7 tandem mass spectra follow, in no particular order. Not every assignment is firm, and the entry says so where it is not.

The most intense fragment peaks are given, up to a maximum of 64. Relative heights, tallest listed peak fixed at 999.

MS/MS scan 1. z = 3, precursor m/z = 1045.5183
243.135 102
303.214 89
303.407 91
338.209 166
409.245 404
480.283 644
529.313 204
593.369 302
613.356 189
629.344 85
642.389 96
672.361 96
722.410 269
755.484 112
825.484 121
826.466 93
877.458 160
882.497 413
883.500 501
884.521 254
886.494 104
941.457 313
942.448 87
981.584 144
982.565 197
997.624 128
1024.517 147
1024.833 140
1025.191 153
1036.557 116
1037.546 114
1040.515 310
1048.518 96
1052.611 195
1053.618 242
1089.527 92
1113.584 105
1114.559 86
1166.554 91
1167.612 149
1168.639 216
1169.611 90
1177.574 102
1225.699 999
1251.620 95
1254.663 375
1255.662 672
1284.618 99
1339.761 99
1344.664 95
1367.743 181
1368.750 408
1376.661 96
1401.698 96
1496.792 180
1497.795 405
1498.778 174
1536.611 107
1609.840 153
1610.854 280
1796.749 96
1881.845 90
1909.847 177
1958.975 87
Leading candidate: YEWSQEEAAGFTDFLLPMLELIPEKR plus a sodium ion in place of a proton (+21.982 Da), site not determined (0.40)
Annotation:
243.135 102 unknown
303.214 89 y(2)
303.407 91 unknown
338.209 166 unknown
409.245 404 unknown
480.283 644 unknown
529.313 204 y(4)
593.369 302 unknown
613.356 189 y(10)(2+)
629.344 85 unknown
642.389 96 y(5)
672.361 96 unknown
722.410 269 unknown
755.484 112 y(6)
825.484 121 unknown
826.466 93 unknown
877.458 160 unknown
882.497 413 unknown
883.500 501 unknown
884.521 254 y(7)
886.494 104 unknown
941.457 313 unknown
942.448 87 unknown
981.584 144 unknown
982.565 197 unknown
997.624 128 y(8)
1024.517 147 unknown
1024.833 140 unknown
1025.191 153 unknown
1036.557 116 unknown
1037.546 114 unknown
1040.515 310 unknown
1048.518 96 unknown
1052.611 195 unknown
1053.618 242 unknown
1089.527 92 unknown
1113.584 105 unknown
1114.559 86 unknown
1166.554 91 unknown
1167.612 149 unknown
1168.639 216 unknown
1169.611 90 unknown
1177.574 102 unknown
1225.699 999 y(10)
1251.620 95 unknown
1254.663 375 unknown
1255.662 672 unknown
1284.618 99 unknown
1339.761 99 unknown
1344.664 95 unknown
1367.743 181 unknown
1368.750 408 unknown
1376.661 96 unknown
1401.698 96 unknown
1496.792 180 unknown
1497.795 405 unknown
1498.778 174 unknown
1536.611 107 b(13)
1609.840 153 unknown
1610.854 280 unknown
1796.749 96 b(15)
1881.845 90 a(16)
1909.847 177 b(16)
1958.975 87 unknown

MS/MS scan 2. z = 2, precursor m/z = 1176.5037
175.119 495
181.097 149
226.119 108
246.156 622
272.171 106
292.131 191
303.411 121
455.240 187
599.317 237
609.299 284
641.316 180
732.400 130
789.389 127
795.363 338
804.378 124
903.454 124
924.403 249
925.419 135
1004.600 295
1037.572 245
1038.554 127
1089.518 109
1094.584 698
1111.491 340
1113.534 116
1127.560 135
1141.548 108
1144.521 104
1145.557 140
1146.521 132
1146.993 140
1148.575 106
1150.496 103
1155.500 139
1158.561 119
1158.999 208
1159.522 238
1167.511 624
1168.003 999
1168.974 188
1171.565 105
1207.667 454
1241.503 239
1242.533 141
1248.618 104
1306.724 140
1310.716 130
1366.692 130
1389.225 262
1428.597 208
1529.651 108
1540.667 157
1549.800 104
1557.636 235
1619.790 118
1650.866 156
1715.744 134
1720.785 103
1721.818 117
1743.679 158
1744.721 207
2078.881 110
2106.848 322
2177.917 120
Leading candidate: AFVHWYVGEGMEEGEFSEAR + a sodium ion in place of a proton (+21.982 Da) (site open) (0.90)
Annotation:
175.119 495 y(1)
181.097 149 unknown
226.119 108 unknown
246.156 622 y(2)
272.171 106 unknown
292.131 191 unknown
303.411 121 unknown
455.240 187 b(4)
599.317 237 unknown
609.299 284 y(5)
641.316 180 b(5)
732.400 130 unknown
789.389 127 unknown
795.363 338 y(7)
804.378 124 b(6)
903.454 124 b(7)
924.403 249 y(8)
925.419 135 unknown
1004.600 295 unknown
1037.572 245 unknown
1038.554 127 unknown
1089.518 109 b(9)
1094.584 698 unknown
1111.491 340 unknown
1113.534 116 unknown
1127.560 135 unknown
1141.548 108 unknown
1144.521 104 unknown
1145.557 140 unknown
1146.521 132 b(10)
1146.993 140 unknown
1148.575 106 unknown
1150.496 103 unknown
1155.500 139 unknown
1158.561 119 unknown
1158.999 208 unknown
1159.522 238 unknown
1167.511 624 precursor-H2O(2+)
1168.003 999 precursor-NH3(2+)
1168.974 188 unknown
1171.565 105 unknown
1207.667 454 unknown
1241.503 239 unknown
1242.533 141 unknown
1248.618 104 unknown
1306.724 140 unknown
1310.716 130 unknown
1366.692 130 unknown
1389.225 262 unknown
1428.597 208 b(12)
1529.651 108 a(13)
1540.667 157 unknown
1549.800 104 unknown
1557.636 235 b(13)
1619.790 118 unknown
1650.866 156 unknown
1715.744 134 unknown
1720.785 103 unknown
1721.818 117 unknown
1743.679 158 b(15)
1744.721 207 unknown
2078.881 110 unknown
2106.848 322 b(18)
2177.917 120 b(19)

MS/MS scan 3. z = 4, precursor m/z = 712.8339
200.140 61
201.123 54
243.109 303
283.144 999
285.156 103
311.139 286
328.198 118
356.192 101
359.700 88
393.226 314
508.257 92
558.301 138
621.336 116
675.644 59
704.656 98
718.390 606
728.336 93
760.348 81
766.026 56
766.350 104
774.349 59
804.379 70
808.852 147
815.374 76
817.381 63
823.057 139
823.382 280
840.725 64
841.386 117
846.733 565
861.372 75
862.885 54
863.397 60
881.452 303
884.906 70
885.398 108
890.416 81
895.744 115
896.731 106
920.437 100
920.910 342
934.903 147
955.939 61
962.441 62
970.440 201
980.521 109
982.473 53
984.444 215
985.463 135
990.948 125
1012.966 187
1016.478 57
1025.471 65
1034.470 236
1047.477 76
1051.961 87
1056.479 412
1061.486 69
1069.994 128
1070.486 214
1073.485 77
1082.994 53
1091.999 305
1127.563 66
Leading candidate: not identified

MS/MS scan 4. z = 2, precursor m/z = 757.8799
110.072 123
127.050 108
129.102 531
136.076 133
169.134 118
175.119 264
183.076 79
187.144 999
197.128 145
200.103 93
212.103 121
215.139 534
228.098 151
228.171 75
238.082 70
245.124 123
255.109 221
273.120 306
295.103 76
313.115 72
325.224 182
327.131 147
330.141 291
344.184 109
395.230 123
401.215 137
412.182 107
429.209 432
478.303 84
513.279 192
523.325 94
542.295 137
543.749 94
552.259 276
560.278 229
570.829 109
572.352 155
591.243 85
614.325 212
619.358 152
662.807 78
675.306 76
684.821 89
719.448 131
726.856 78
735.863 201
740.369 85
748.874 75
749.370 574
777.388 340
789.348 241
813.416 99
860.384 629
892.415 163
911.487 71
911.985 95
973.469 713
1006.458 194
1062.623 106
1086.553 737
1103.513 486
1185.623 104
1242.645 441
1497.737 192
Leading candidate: [Carbamidomethyl]-NTGVILANDANAER (0.60)
Annotation:
110.072 123 unknown
127.050 108 unknown
129.102 531 unknown
136.076 133 unknown
169.134 118 unknown
175.119 264 y(1)
183.076 79 unknown
187.144 999 unknown
197.128 145 unknown
200.103 93 unknown
212.103 121 unknown
215.139 534 unknown
228.098 151 unknown
228.171 75 unknown
238.082 70 unknown
245.124 123 a(2)
255.109 221 b(2)-H2O
273.120 306 b(2)
295.103 76 unknown
313.115 72 b(3)-NH3
325.224 182 unknown
327.131 147 unknown
330.141 291 b(3)
344.184 109 unknown
395.230 123 unknown
401.215 137 a(4)
412.182 107 b(4)-NH3
429.209 432 b(4)
478.303 84 unknown
513.279 192 unknown
523.325 94 unknown
542.295 137 b(5)
543.749 94 unknown
552.259 276 unknown
560.278 229 y(5)
570.829 109 unknown
572.352 155 unknown
591.243 85 unknown
614.325 212 unknown
619.358 152 unknown
662.807 78 unknown
675.306 76 y(6)
684.821 89 unknown
719.448 131 unknown
726.856 78 unknown
735.863 201 unknown
740.369 85 unknown
748.874 75 precursor-H2O(2+)
749.370 574 precursor-NH3(2+)
777.388 340 unknown
789.348 241 y(7)
813.416 99 unknown
860.384 629 y(8)
892.415 163 unknown
911.487 71 unknown
911.985 95 unknown
973.469 713 y(9)
1006.458 194 unknown
1062.623 106 unknown
1086.553 737 y(10)
1103.513 486 unknown
1185.623 104 y(11)
1242.645 441 y(12)
1497.737 192 unknown

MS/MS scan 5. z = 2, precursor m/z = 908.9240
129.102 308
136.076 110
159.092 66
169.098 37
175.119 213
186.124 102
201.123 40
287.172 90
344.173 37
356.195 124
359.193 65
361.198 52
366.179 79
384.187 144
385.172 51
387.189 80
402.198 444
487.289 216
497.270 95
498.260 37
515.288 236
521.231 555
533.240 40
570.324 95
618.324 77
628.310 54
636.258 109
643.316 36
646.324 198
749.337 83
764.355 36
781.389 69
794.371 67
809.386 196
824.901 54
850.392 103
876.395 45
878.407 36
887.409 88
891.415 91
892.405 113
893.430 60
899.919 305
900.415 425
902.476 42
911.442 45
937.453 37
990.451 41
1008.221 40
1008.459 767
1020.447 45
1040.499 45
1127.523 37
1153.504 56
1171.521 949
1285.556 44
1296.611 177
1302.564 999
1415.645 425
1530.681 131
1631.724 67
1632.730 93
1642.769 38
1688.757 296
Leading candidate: unidentified

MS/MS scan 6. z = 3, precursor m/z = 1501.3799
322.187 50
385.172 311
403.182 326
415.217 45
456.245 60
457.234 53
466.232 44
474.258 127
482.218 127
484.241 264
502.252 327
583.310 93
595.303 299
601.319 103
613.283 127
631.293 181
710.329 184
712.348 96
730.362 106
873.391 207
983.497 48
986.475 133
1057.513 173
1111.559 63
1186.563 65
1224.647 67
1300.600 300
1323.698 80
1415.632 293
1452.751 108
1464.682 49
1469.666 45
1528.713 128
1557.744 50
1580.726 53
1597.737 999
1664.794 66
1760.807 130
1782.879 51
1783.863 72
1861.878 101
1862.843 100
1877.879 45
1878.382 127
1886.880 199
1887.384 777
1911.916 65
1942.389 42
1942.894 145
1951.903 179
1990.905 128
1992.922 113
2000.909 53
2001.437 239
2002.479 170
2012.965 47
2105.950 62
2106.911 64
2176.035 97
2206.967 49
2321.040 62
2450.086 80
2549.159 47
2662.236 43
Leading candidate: VSDTVVEPYN[Deamidated]ATLSVHQLIENADETFC[Propionamide]IDNEALYDIC[Propionamide]SK (0.15); VSDTVVEPYNATLSVHQLIEN[Deamidated]ADETFC[Propionamide]IDNEALYDIC[Propionamide]SK (0.15); VSDTVVEPYNATLSVHQLIENADETFC[Propionamide]IDN[Deamidated]EALYDIC[Propionamide]SK (0.15)
Too few site-determining ions to place the modification firmly.
Annotation, assuming the first:
322.187 50 unknown
385.172 311 b(4)-H2O
403.182 326 b(4)
415.217 45 int. DTVV
456.245 60 unknown
457.234 53 unknown
466.232 44 unknown
474.258 127 a(5)
482.218 127 unknown
484.241 264 b(5)-H2O
502.252 327 b(5)
583.310 93 b(6)-H2O
595.303 299 unknown
601.319 103 b(6)
613.283 127 unknown
631.293 181 unknown
710.329 184 unknown
712.348 96 b(7)-H2O
730.362 106 b(7)
873.391 207 unknown
983.497 48 unknown
986.475 133 unknown
1057.513 173 unknown
1111.559 63 unknown
1186.563 65 unknown
1224.647 67 unknown
1300.600 300 unknown
1323.698 80 unknown
1415.632 293 unknown
1452.751 108 unknown
1464.682 49 unknown
1469.666 45 unknown
1528.713 128 unknown
1557.744 50 unknown
1580.726 53 unknown
1597.737 999 unknown
1664.794 66 unknown
1760.807 130 unknown
1782.879 51 unknown
1783.863 72 unknown
1861.878 101 unknown
1862.843 100 unknown
1877.879 45 y(32)-H2O(2+)
1878.382 127 y(32)-H2O(2+) iso1
1886.880 199 y(32)(2+)
1887.384 777 y(32)(2+) iso1
1911.916 65 unknown
1942.389 42 y(33)-H2O(2+)
1942.894 145 y(33)-NH3(2+)
1951.903 179 unknown
1990.905 128 unknown
1992.922 113 unknown
2000.909 53 unknown
2001.437 239 unknown
2002.479 170 unknown
2012.965 47 unknown
2105.950 62 unknown
2106.911 64 unknown
2176.035 97 unknown
2206.967 49 unknown
2321.040 62 unknown
2450.086 80 unknown
2549.159 47 unknown
2662.236 43 unknown

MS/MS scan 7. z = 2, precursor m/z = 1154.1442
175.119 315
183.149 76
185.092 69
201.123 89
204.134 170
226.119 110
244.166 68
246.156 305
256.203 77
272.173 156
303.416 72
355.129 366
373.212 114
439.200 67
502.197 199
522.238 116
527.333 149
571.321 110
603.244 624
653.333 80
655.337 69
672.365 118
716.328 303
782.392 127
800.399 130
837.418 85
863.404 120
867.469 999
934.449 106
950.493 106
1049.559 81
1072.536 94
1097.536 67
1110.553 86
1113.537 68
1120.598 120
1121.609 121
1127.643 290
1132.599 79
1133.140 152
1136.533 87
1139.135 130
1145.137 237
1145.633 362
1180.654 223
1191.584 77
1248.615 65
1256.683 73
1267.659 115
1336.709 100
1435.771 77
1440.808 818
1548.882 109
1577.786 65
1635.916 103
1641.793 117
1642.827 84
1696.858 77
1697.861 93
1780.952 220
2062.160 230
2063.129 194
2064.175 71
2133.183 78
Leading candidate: [Carbamidomethyl]-LLSRPQDALEGVVLSPSLEAR (0.60)
Annotation:
175.119 315 y(1)
183.149 76 unknown
185.092 69 int. SP
201.123 89 int. LS
204.134 170 unknown
226.119 110 int. PQ
244.166 68 unknown
246.156 305 y(2)
256.203 77 a(2)
272.173 156 unknown
303.416 72 unknown
355.129 366 unknown
373.212 114 unknown
439.200 67 unknown
502.197 199 unknown
522.238 116 unknown
527.333 149 b(4)
571.321 110 unknown
603.244 624 unknown
653.333 80 unknown
655.337 69 y(6)-NH3
672.365 118 y(6)
716.328 303 unknown
782.392 127 unknown
800.399 130 unknown
837.418 85 unknown
863.404 120 unknown
867.469 999 b(7)
934.449 106 unknown
950.493 106 unknown
1049.559 81 unknown
1072.536 94 unknown
1097.536 67 unknown
1110.553 86 unknown
1113.537 68 unknown
1120.598 120 unknown
1121.609 121 unknown
1127.643 290 y(11)
1132.599 79 unknown
1133.140 152 unknown
1136.533 87 unknown
1139.135 130 unknown
1145.137 237 precursor-H2O(2+)
1145.633 362 precursor-NH3(2+)
1180.654 223 b(10)
1191.584 77 unknown
1248.615 65 unknown
1256.683 73 y(12)
1267.659 115 unknown
1336.709 100 b(12)
1435.771 77 b(13)
1440.808 818 y(14)
1548.882 109 b(14)
1577.786 65 unknown
1635.916 103 b(15)
1641.793 117 unknown
1642.827 84 unknown
1696.858 77 unknown
1697.861 93 unknown
1780.952 220 y(17)
2062.160 230 unknown
2063.129 194 unknown
2064.175 71 unknown
2133.183 78 b(20)

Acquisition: Taxonomy: Homo sapiens. The study examines how H3.3K27M oncohistones drive CREB5/ID1 expression to sustain stem-like states in diffuse intrinsic pontine glioma cells, and how CREB5 cooperates with BRG1. Flag-tag immunoprecipitation coupled with mass spectrometry was used to identify interaction partners of a Flag-tagged bait, compared with an empty-vector control. Whole-cell lysates of DIPG cells immunoprecipitated with anti-Flag affinity gel, eluates run on SDS-PAGE, Coomassie-stained bands excised, in-gel digested and analysed by LC-MS/MS on a Q Exactive HF; database search against human UniProt at 1% FDR. Experimental condition: material: anti-Flag immunoprecipitate from whole-cell lysate; extract: Flag affinity pull-down, SDS-PAGE gel bands. The proteins had been digested by trypsin. Run on Q Exactive HF, fragmented with HCD.